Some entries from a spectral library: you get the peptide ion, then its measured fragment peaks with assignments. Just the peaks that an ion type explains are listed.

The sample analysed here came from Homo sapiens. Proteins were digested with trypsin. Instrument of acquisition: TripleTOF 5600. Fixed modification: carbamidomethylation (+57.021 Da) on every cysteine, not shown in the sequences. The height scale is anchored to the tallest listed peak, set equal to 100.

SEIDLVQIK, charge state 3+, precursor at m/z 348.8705
86.095 : 19 "L/I immonium"; 130.087 : 4 "y1-NH3"; 147.111 : 16 "y1"; 189.084 : 14 "a2"; 201.121 : 5 "internal ID-CO"; 217.081 : 58 "b2"; 228.135 : 9 "internal VQ"; 229.117 : 10 "internal ID"; 242.149 : 5 "internal QI"; 244.164 : 13 "y4++"
260.198 : 16 "y2"; 330.171 : 10 "b3"; 371.236 : 55 "y3-NH3"; 388.258 : 100 "y3"; 427.176 : 21 "b4-H2O"; 445.196 : 82 "b4"; 487.314 : 34 "y4"; 540.274 : 15 "b5-H2O"; 558.274 : 57 "b5"; 639.328 : 6 "b6-H2O"
657.343 : 11 "b6"; 715.443 : 8 "y6"
Confidence: secure

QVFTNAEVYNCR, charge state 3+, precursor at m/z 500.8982
120.081 : 11 "F immonium"; 136.076 : 21 "Y immonium"; 158.094 : 7 "y1-NH3"; 175.119 : 8 "y1"; 186.087 : 7 "internal NA"; 449.188 : 32 "y3"; 459.230 : 9 "b4-NH3"; 572.273 : 16 "b5-H2O"; 590.292 : 10 "b5"; 612.261 : 100 "y4"
643.316 : 10 "b6-H2O"; 661.333 : 14 "b6"; 711.330 : 56 "y5"; 772.357 : 7 "b7-H2O"; 790.371 : 19 "b7"; 822.355 : 11 "y6-H2O"; 840.380 : 9 "y6"
Confidence: secure

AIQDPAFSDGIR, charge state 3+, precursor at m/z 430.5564
86.095 : 100 "L/I immonium"; 120.081 : 48 "F immonium"; 175.118 : 51 "y1"; 288.202 : 47 "y2"; 345.228 : 39 "y3"; 428.212 : 34 "b4"; 460.256 : 36 "y4"; 547.273 : 48 "y5"; 694.340 : 26 "y6"; 812.402 : 27 "b8-H2O"
Confidence: secure

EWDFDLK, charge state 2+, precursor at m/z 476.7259
84.043 : 7 "E-H2O immonium"; 84.079 : 13 "K-NH3 immonium"; 147.110 : 24 "y1"; 260.198 : 100 "y2"; 288.133 : 18 "a2"; 298.118 : 83 "b2-H2O"; 375.222 : 78 "y3"; 378.126 : 82 "internal DFD"; 403.696 : 11 "y6-NH3++"; 413.145 : 14 "b3-H2O"
491.209 : 7 "internal DFDL"; 504.291 : 7 "y4-H2O"; 522.299 : 78 "y4"; 560.222 : 6 "b4-H2O"; 637.319 : 69 "y5"; 675.245 : 10 "b5-H2O"; 823.384 : 10 "y6"
Confidence: secure

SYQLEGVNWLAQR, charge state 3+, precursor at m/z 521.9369
223.104 : 61 "a2"; 251.100 : 11 "b2"; 286.146 : 14 "y2-NH3"; 303.178 : 14 "y2"; 374.218 : 100 "y3"; 379.163 : 22 "b3"; 487.297 : 47 "y4"; 648.356 : 19 "y11-H2O++"; 673.391 : 15 "y5"; 787.414 : 15 "y6"
Confidence: secure